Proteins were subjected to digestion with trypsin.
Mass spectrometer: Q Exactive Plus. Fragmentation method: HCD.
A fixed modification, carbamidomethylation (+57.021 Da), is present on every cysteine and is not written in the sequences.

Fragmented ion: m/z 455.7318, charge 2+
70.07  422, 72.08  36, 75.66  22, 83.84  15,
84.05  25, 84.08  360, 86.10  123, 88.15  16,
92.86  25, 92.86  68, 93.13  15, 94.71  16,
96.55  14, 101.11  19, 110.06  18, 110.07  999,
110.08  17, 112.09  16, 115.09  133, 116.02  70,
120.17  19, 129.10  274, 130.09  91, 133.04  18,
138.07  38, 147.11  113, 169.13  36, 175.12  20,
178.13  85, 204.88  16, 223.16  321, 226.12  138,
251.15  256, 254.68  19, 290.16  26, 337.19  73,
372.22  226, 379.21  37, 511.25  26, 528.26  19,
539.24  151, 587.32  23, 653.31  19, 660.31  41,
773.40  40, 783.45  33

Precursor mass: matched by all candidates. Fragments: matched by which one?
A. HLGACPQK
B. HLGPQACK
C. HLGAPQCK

HLGACPQK, labeled A. In terms of matched b and y ions, the counts are 7 for A, 4 for B and 5 for C.

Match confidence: probable, 95%
Ion assignments: 70.07: imm(P); 84.05: imm(Q-NH3); 84.08: imm(K-NH3); 86.10: imm(L/I); 101.11: imm(K); 110.07: imm(H); 129.10: y1-H2O; 130.09: y1-NH3; 133.04: imm(C(cam)); 147.11: y1; 223.16: a2; 226.12: internal PQ; 251.15: b2; 290.16: b3-H2O; 372.22: y3; 379.21: b4; 511.25: a5; 539.24: b5; 660.31: y6; 773.40: y7